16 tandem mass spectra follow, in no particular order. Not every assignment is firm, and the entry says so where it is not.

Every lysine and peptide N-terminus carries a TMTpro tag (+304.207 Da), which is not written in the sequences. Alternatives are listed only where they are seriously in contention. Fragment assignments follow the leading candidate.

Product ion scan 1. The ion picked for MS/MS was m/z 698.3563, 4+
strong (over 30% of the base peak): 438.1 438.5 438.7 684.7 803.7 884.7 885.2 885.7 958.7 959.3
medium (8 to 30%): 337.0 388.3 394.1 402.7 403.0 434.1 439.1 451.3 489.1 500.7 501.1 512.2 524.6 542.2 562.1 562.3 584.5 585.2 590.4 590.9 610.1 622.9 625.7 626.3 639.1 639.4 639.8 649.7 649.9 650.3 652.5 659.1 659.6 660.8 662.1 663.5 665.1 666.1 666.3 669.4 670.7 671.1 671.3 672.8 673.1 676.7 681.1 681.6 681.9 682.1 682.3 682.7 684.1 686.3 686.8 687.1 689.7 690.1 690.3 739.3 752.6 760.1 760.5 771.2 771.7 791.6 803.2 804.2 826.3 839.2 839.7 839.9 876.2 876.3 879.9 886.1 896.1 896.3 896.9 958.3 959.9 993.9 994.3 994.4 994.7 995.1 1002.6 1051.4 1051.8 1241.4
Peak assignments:
625.7 y10++
682.3 y11++
803.7 y13++
885.2 y14++
958.7 y15++
994.3 y16++
434.1 b1
562.3 b2
690.3 b3
839.7 b11++
896.3 b12++
Peptide call: EQQNAFYEILHLPNLN[Deamidated]EEQR (prob. 45%); alternatively EQQNAFYEILHLPNLNEEQ[Deamidated]R (prob. 40%); alternatively EQQNAFYEILHLPN[Deamidated]LNEEQR (prob. 5%)
Localization is not certain.

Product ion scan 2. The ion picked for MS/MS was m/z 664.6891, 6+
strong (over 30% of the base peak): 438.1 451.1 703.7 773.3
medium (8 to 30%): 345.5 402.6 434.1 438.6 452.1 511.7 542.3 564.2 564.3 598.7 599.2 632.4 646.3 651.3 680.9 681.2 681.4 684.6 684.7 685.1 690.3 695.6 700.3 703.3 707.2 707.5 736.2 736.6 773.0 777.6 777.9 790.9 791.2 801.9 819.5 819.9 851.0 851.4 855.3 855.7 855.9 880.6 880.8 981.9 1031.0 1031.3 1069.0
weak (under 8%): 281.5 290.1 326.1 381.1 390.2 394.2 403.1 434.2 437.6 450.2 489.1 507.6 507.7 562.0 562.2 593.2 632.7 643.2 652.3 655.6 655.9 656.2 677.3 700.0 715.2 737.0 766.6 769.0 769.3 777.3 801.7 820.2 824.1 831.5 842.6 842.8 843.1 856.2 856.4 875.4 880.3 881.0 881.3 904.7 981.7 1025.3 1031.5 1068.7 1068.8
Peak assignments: no ion series assigned
Peptide call: no reliable match

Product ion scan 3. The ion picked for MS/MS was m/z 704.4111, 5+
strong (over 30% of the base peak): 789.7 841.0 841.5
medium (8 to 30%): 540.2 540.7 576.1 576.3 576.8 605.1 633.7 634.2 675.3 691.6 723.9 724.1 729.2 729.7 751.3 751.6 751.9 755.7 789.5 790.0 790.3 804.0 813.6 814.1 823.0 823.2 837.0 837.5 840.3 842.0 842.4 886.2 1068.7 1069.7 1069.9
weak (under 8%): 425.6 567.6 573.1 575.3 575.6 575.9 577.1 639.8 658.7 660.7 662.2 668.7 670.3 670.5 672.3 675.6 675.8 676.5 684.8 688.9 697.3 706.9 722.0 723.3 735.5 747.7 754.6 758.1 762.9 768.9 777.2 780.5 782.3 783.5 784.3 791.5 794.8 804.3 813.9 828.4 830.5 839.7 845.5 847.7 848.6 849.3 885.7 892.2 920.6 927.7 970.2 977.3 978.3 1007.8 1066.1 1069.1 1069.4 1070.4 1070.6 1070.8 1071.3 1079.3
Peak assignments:
814.1 y14+++
789.7 b13+++
576.3 y5++ or b5++
691.6 y7++ or y10+++
723.9 b8++ or y11+++
Peptide call: KLNDAQAPKEEDN[Deamidated]NKPGK (prob. 75%); alternatively KLNDAQAPKEEDNN[Deamidated]KPGK (prob. 20%)
Localization is not certain.

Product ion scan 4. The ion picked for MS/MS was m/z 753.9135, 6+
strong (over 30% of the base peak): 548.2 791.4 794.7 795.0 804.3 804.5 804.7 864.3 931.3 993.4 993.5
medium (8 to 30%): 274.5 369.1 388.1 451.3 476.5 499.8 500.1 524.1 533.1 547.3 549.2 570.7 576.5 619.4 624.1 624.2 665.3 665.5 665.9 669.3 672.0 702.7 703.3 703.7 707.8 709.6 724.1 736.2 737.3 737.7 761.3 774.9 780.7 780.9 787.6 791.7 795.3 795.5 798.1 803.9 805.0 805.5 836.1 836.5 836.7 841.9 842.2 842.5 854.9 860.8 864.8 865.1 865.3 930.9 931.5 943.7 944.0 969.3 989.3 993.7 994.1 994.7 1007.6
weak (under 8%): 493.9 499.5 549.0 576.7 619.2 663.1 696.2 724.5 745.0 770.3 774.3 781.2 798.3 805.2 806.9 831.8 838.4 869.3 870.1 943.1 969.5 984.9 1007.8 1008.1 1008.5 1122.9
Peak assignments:
451.3 y1
548.2 y2
619.4 y3
931.3 y21+++
1008.1 y23+++
624.2 b3
806.9 b9++
549.0 y2 isotope
Peptide call: N[Deamidated]GFIQSLKDDPSQSANVLGEAQKLN[Deamidated]DSQAPK (prob. 30%); alternatively N[Deamidated]GFIQSLKDDPSQSAN[Deamidated]VLGEAQKLNDSQAPK (prob. 25%); alternatively N[Deamidated]GFIQSLKDDPSQSANVLGEAQ[Deamidated]KLNDSQAPK (prob. 25%); alternatively N[Deamidated]GFIQSLKDDPSQ[Deamidated]SANVLGEAQKLNDSQAPK (prob. 10%)
Localization is not certain.

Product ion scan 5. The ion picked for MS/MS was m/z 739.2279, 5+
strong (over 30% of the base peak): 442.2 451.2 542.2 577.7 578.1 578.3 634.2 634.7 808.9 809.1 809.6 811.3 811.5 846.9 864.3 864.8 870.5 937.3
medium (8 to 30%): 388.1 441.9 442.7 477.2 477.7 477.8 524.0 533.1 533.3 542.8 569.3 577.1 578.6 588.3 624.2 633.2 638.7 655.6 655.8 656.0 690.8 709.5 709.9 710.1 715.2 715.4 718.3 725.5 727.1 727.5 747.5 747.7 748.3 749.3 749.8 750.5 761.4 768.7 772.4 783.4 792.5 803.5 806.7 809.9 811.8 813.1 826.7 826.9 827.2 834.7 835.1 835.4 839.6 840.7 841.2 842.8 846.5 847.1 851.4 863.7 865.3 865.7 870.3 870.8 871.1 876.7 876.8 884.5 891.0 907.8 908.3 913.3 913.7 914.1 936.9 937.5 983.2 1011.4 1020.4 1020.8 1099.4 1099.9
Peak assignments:
451.2 y1
578.1 y5++
891.0 y11++
983.2 y13++
477.2 b2
624.2 b3
864.8 b10++
1020.8 b13++
1099.9 b15++
Peptide call: N[Deamidated]GFIQSLKDDPSQSANLLAEAKK (prob. 95%)
Precursor error: +2.5 ppm | Matched intensity: 10%

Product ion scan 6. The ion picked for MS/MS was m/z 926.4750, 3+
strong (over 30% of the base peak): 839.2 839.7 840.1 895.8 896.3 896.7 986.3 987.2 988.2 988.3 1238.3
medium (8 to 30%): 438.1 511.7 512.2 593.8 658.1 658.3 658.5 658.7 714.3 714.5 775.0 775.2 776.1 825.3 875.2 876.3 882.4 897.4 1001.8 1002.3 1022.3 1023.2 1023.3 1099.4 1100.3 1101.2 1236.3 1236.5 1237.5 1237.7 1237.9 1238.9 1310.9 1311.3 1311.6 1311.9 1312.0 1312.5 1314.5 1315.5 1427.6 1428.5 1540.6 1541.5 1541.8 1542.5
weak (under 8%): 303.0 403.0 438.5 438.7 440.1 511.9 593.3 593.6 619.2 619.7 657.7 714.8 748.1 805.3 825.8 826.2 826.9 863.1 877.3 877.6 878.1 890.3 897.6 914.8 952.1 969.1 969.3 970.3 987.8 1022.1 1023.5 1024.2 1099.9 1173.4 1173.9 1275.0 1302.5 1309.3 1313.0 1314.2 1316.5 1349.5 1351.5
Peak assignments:
303.0 y2
775.2 y6
986.3 y8
1099.4 y9
1236.5 y10
1349.5 y11
987.2 y16++
805.3 b4
1023.2 b6
593.8 b7++
1315.5 b8
1428.5 b9
1541.5 b10
839.7 b11++
896.3 b12++
1002.3 b14++
1173.4 b17++
1238.3 b18++
969.3 y8-NH3
658.3 y16+++ or b8++
1316.5 b8 isotope
Peptide call: EQQN[Deamidated]AFYEILHLPNLTEEQR (prob. 55%); alternatively EQQNAFYEILHLPN[Deamidated]LTEEQR (prob. 15%); alternatively EQ[Deamidated]QNAFYEILHLPNLTEEQR (prob. 10%); alternatively EQQ[Deamidated]NAFYEILHLPNLTEEQR (prob. 10%)
Localization is not certain.

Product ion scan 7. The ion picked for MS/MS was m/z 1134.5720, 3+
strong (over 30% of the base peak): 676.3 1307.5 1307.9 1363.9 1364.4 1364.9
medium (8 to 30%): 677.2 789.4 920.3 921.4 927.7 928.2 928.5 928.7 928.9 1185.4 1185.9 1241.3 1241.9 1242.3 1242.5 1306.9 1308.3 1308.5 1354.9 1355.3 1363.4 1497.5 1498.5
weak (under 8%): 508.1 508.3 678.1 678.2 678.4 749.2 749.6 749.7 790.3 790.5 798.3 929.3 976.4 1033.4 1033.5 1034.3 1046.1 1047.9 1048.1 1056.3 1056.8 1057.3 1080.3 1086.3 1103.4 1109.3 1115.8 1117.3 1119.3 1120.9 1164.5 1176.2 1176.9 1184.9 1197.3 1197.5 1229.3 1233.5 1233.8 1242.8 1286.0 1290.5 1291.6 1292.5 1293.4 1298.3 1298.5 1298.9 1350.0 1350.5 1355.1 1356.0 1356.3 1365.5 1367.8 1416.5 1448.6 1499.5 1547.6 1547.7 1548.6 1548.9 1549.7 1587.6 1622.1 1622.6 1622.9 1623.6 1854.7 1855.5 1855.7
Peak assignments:
508.1 y2
676.3 y4
789.4 y5
920.3 y6
1033.4 y7
1290.5 y9
1547.7 y12
1046.1 y18++
798.3 b6
1197.5 b9
1497.5 b12
1854.7 b16
927.7 b16++
1056.3 b19++
1185.4 b21++
1241.9 b22++
1307.5 b23++
1363.9 b24++
1364.4 b11-H2O
1354.9 b24-H2O++ or b24-NH3++
677.2 y4 isotope
790.3 y5 isotope
921.4 y6 isotope
1548.6 y12 isotope
Peptide call: GGPPGQFHDNAN[Deamidated]GGQN[Deamidated]GTVQEIMIPAGK (prob. 65%); alternatively GGPPGQFHDNAN[Deamidated]GGQNGTVQ[Deamidated]EIMIPAGK (prob. 5%)
Localization is not certain.

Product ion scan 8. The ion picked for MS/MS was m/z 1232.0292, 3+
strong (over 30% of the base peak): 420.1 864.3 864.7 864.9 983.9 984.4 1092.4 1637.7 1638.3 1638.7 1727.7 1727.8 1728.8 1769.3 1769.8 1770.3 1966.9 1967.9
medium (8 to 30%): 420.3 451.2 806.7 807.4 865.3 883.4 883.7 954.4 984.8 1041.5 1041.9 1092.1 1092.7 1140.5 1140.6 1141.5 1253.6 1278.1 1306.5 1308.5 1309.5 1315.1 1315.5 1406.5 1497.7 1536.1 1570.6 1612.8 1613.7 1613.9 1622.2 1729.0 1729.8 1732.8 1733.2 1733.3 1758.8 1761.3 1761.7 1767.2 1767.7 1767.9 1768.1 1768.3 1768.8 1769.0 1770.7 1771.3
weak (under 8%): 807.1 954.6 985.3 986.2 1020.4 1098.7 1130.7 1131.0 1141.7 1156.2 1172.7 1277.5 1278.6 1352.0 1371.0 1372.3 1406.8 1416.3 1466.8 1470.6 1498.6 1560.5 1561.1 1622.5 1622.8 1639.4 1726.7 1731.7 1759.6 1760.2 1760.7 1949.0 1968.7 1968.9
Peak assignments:
451.2 y1
883.4 y2
954.4 y3
1140.6 y5
1253.6 y6
1466.8 y8
1966.9 y13
983.9 y13++
1041.9 y14++
1315.1 y16++
1536.1 y20++
1638.3 y22++
1092.4 y22+++
420.1 b1
1497.7 b8
1612.8 b9
806.7 b9++
1727.7 b10
864.3 b10++
1020.4 b13++
1278.1 b18++
1622.2 b22++
1949.0 y13-H2O
1141.5 y5 isotope
1498.6 b8 isotope
1613.7 b9 isotope
1967.9 y13 isotope
Peptide call: N[Deamidated]GFIQSLKDDPSQSTNVLGEAKK (prob. 90%); alternatively NGFIQ[Deamidated]SLKDDPSQSTNVLGEAKK (prob. 5%)
Localization is not certain.
Precursor error: -2.0 ppm | Matched intensity: 39%

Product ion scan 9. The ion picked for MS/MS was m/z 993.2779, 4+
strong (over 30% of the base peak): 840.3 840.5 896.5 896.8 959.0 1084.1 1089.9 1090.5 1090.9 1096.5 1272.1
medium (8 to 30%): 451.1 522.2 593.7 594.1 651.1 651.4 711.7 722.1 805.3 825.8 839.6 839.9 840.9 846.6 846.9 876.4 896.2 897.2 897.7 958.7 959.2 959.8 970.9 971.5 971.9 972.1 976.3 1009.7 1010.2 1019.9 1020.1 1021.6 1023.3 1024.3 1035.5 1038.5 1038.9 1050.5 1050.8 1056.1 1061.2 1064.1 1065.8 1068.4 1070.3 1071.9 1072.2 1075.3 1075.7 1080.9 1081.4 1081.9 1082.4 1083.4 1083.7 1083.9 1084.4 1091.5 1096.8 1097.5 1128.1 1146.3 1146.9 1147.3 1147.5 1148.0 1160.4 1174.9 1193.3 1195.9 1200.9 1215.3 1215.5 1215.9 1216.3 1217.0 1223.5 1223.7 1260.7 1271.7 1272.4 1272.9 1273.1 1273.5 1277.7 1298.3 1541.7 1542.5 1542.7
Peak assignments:
451.1 y1
651.4 y3
1096.5 y7
1090.5 y16++
1146.9 y17++
1215.3 y18++
1272.1 y19++
805.3 b4
876.4 b5
1541.7 b10
840.3 b11++
896.8 b12++
959.0 b21+++
Peptide call: EQQN[Deamidated]AFYEILHLPNLTEEQRN[Deamidated]GFIQSLK (prob. 30%); alternatively EQQ[Deamidated]NAFYEILHLPNLTEEQRN[Deamidated]GFIQSLK (prob. 15%); alternatively EQ[Deamidated]QNAFYEILHLPNLTEEQRN[Deamidated]GFIQSLK (prob. 10%); alternatively EQQN[Deamidated]AFYEILHLPN[Deamidated]LTEEQRNGFIQSLK (prob. 5%)
Localization is not certain.

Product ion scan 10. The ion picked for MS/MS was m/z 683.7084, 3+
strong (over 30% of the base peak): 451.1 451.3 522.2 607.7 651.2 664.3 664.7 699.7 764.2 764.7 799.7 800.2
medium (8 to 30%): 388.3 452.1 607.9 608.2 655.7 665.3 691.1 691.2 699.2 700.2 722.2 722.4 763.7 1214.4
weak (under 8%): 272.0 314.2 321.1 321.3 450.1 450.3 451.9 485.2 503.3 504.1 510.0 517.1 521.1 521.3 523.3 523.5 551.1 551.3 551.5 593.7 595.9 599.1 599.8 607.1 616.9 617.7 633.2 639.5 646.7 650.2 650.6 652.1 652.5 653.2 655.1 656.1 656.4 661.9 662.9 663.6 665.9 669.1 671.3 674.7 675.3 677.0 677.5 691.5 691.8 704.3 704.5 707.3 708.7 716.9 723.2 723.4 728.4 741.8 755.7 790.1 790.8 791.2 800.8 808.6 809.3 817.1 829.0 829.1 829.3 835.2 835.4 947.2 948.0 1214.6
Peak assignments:
451.1 y1
522.2 y2
651.2 y3
722.4 y4
835.4 y5
517.1 b2
829.1 b5
1214.4 b9
607.7 b9++
664.3 b10++
699.7 b11++
764.2 b12++
799.7 b13++
655.7 b10-H2O++ or b10-NH3++
691.2 b11-H2O++ or b11-NH3++
523.3 y2 isotope
652.1 y3 isotope
Peptide call: D[Dehydrated]DPSQSANLLAEAK (prob. 30%); alternatively DD[Dehydrated]PSQSANLLAEAK (prob. 30%); alternatively DDPS[Dehydrated]QSANLLAEAK (prob. 15%); alternatively DDPSQS[Dehydrated]ANLLAEAK (prob. 15%)
Localization is not certain.

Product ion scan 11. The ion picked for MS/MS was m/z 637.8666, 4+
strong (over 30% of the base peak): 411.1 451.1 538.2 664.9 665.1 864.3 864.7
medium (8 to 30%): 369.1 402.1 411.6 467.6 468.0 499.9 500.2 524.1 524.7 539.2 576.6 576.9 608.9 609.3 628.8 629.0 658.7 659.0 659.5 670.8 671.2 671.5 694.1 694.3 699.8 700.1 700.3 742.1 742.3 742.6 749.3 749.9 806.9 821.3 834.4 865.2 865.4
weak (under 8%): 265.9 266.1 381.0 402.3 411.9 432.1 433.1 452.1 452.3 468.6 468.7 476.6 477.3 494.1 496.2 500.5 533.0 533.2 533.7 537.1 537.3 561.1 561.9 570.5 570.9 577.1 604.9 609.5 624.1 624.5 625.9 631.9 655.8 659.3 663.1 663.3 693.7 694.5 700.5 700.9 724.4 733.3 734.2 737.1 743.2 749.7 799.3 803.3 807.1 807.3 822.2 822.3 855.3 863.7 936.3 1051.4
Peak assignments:
451.1 y1
538.2 y2
724.4 y4
821.3 y5
411.1 y5++
936.3 y6
1051.4 y7
742.3 y8++
477.3 b2
624.1 b3
737.1 b4
749.3 b8++
806.9 b9++
864.7 b10++
524.1 b7-H2O++
452.1 y1 isotope
539.2 y2 isotope
822.2 y5 isotope
Peptide call: N[Deamidated]GFIQSLKDDPSVSK (prob. 95%)
Precursor error: +0.3 ppm | Matched intensity: 29%

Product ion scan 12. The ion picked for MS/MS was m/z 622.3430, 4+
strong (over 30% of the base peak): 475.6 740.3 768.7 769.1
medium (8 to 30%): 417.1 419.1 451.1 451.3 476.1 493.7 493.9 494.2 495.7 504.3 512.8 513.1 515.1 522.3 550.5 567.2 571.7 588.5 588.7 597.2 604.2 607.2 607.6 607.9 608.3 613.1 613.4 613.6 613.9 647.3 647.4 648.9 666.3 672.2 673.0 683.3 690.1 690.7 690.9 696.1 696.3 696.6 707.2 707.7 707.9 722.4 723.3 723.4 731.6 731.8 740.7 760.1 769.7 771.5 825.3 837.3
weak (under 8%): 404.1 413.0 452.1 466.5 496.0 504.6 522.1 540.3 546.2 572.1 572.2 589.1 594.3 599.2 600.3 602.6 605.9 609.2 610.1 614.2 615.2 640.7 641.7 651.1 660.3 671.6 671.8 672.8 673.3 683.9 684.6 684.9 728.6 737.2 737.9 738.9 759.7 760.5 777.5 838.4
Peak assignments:
417.1 y3
546.2 y4
683.3 y9++
740.3 y10++
768.7 y11++
825.3 y12++
404.1 b1
567.2 b2
666.3 b3
723.3 b4
837.3 b5
647.3 y5 or b10++
838.4 b5 isotope
Peptide call: VYVGNLGNN[Deamidated]GNKTELER (prob. 80%); alternatively VYVGNLGN[Deamidated]NGNKTELER (prob. 10%); alternatively VYVGNLGNNGN[Deamidated]KTELER (prob. 5%)
Localization is not certain.

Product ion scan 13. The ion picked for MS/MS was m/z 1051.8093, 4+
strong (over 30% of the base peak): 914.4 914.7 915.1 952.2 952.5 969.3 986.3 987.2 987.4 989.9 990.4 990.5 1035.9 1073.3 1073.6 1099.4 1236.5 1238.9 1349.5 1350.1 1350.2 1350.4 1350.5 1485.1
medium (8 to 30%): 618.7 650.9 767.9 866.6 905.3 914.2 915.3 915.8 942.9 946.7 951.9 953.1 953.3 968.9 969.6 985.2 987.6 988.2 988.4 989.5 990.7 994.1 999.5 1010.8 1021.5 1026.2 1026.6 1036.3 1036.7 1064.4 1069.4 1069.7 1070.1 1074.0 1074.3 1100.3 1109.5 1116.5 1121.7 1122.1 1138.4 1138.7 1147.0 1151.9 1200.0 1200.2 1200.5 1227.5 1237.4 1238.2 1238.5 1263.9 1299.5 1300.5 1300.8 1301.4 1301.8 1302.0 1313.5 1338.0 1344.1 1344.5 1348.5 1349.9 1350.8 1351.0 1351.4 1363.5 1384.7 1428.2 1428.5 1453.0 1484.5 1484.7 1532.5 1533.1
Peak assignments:
986.3 y8
1099.4 y9
1236.5 y10
1349.5 y11
1238.9 y25+++
1299.5 b6
866.6 b7++
915.1 b15+++
1428.2 b16++
952.5 b16+++
1485.1 b17++
990.4 b17+++
1073.6 b19+++
969.3 y21+++ or y8-NH3
1100.3 y9 isotope
1237.4 y10 isotope
Peptide call: ADNKFN[Deamidated]KEQQN[Deamidated]AFYEILHLPNLTEEQR (prob. 25%); alternatively ADN[Deamidated]KFNKEQQN[Deamidated]AFYEILHLPNLTEEQR (prob. 20%); alternatively ADN[Deamidated]KFN[Deamidated]KEQQNAFYEILHLPNLTEEQR (prob. 15%); alternatively ADNKFN[Deamidated]KEQ[Deamidated]QNAFYEILHLPNLTEEQR (prob. 5%)
Localization is not certain.

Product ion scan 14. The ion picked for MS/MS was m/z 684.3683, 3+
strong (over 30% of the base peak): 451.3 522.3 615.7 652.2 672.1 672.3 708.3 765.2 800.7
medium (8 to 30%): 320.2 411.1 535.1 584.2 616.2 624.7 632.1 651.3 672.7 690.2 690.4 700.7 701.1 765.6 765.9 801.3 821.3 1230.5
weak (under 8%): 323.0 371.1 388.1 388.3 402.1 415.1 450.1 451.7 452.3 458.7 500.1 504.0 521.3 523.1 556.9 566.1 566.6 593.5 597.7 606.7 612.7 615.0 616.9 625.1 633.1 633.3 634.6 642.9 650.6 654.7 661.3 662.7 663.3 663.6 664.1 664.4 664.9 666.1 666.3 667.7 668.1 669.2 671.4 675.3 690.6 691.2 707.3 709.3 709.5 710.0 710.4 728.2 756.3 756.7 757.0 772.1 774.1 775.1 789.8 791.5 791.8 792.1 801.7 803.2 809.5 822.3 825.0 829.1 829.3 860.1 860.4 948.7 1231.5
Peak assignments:
451.3 y1
522.3 y2
651.3 y3
708.3 y4
821.3 y5
411.1 y5++
535.1 b2
632.1 b3
829.1 b5
1230.5 b9
615.7 b9++
672.1 b10++
700.7 b11++
765.2 b12++
800.7 b13++
690.2 y4-H2O
633.1 b3 isotope
709.3 y4 isotope
822.3 y5 isotope
1231.5 b9 isotope
Peptide call: DDPS[Dehydrated]QSTNVLGEAK (prob. 70%); alternatively DDPSQS[Dehydrated]TNVLGEAK (prob. 10%); alternatively D[Dehydrated]DPSQSTNVLGEAK (prob. 5%)
Localization is not certain.

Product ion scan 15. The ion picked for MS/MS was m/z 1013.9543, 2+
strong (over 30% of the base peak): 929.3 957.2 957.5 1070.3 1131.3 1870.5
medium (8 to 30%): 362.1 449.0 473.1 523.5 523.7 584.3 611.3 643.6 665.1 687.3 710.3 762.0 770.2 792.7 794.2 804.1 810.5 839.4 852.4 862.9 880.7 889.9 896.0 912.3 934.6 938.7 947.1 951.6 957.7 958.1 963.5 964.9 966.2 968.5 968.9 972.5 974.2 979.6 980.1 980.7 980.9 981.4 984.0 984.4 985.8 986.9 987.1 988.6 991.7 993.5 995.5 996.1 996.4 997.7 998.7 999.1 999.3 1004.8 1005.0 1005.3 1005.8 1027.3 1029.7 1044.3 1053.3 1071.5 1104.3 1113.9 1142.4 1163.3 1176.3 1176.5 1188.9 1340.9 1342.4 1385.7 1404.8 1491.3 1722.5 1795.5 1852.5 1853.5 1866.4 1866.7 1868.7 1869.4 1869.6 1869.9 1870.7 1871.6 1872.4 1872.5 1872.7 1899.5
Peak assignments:
770.2 y8
1070.3 y12
1491.3 y17
362.1 b1
449.0 b2
794.2 b7
957.5 b8
1044.3 b9
1131.3 b10
1795.5 b18
1852.5 b19
966.2 y11-NH3
929.3 a8
1004.8 p-H2O++
1071.5 y12 isotope
1853.5 b19 isotope
Peptide call: GSSSGGGYSSGS[Dehydrated]SSYGSGGR (prob. 35%); alternatively GSSSGGGYSSGSSS[Dehydrated]YGSGGR (prob. 20%); alternatively GSSSGGGYSSGSSSYGS[Dehydrated]GGR (prob. 20%); alternatively GSSSGGGYSSGSS[Dehydrated]SYGSGGR (prob. 10%)
Localization is not certain.

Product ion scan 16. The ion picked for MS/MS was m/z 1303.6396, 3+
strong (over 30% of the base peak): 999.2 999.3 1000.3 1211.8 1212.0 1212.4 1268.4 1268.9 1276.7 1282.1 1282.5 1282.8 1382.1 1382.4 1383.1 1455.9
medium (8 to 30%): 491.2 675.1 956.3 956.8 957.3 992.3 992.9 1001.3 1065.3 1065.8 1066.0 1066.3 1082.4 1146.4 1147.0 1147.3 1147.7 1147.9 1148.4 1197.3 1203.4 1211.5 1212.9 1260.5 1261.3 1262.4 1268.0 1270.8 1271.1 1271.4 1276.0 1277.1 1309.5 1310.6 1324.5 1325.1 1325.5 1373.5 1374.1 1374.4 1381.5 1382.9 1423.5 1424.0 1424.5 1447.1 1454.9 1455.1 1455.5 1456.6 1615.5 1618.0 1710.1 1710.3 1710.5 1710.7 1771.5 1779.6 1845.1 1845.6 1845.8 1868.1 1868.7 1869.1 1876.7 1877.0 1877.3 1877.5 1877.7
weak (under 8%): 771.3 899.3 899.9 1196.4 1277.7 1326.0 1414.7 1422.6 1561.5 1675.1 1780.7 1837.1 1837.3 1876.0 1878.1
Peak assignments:
675.1 y5
999.3 y8
1146.4 y9
1260.5 y10
1373.5 y11
1615.5 y13
1710.1 y25++
491.2 b2
899.9 b10++
956.8 b11++
1065.8 b13++
1147.3 b14++
1212.0 b15++
1268.4 b16++
1325.1 b17++
1382.1 b18++
1455.9 b19++
1561.5 b21++
1618.0 b22++
1675.1 b23++
1868.1 b26++
1000.3 y8 isotope
Peptide call: ADNNFNKEQQN[Deamidated]AFYEILNM[Oxidation]PNLNEEQR (prob. 25%); alternatively ADNNFNKEQ[Deamidated]QNAFYEILNM[Oxidation]PNLNEEQR (prob. 15%); alternatively ADNNFNKEQQ[Deamidated]NAFYEILNM[Oxidation]PNLNEEQR (prob. 15%); alternatively ADNN[Deamidated]FNKEQQNAFYEILNM[Oxidation]PNLNEEQR (prob. 15%)
Localization is not certain.

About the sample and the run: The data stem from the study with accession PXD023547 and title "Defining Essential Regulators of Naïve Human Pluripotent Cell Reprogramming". Biological source: Homo sapiens. The study identifies regulators of human primed-to-naïve pluripotent stem cell reprogramming using a genome-wide CRISPR screen. The mass spectrometry part uses qPLEX-RIME to compare chromatin-bound interactors of the PRC1.3 subunit PCGF3 in primed cells, primed cells after 48 hours in 5i/L/A reprogramming medium, naïve cells and primed cells lacking PCGF3/5, multiplexed with TMT 16-plex. Dual cross-linking (DSG, formaldehyde), feeder depletion, nuclear chromatin sonication, anti-PCGF3+5 immunoprecipitation, on-bead trypsin digestion, TMT 16-plex labelling (qPLEX-RIME), Orbitrap Fusion Lumos LC-MS/MS; processed in Proteome Discoverer. Sample details: material: pluripotent stem cell chromatin; extract: anti-PCGF3+5 chromatin immunoprecipitation (RIME). The protease here was trypsin. MS/MS on Orbitrap Fusion Lumos, fragmentation by CID. Fragment tolerance: 0.5 m/z.